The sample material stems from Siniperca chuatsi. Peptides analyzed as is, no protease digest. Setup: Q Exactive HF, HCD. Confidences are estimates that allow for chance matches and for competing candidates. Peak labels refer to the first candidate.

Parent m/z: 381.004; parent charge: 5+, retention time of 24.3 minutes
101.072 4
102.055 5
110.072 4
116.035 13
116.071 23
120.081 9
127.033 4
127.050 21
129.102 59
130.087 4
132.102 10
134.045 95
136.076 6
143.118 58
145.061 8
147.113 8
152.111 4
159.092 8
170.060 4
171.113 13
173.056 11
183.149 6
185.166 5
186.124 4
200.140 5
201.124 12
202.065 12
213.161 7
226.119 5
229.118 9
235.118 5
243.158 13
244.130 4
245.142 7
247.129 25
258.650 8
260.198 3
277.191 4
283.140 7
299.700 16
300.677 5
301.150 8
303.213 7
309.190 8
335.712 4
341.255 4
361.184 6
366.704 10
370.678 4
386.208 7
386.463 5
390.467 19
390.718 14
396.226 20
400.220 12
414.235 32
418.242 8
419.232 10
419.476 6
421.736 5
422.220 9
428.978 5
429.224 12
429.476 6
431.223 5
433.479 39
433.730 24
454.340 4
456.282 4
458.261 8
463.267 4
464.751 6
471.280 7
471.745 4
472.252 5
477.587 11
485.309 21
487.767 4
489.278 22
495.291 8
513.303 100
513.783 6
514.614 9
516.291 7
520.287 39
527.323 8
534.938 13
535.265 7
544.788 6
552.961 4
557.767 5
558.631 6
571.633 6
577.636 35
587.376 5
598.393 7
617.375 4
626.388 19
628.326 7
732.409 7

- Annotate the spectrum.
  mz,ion
147.113,y_1
303.213,y_2
152.111,y_2++
418.242,y_3
489.278,y_4
245.142,y_4++
617.375,y_5
309.190,y_5++
732.409,y_6
366.704,y_6++
431.223,y_7++
487.767,y_8++
544.788,y_9++
458.261,y_11+++
520.287,y_12+++
558.631,y_13+++
577.636,y_14+++
171.113,b_2
129.102,y_1-H2O
130.087,y_1-NH3
472.252,y_4-NH3
300.677,y_5-NH3++
422.220,y_7-H2O++
143.118,a_2
200.140,a_3
471.280,internal WRK
102.055,Imm-E
159.092,Imm-W

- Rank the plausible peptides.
  1. AVGDWRKNIEDKADRK: 0.90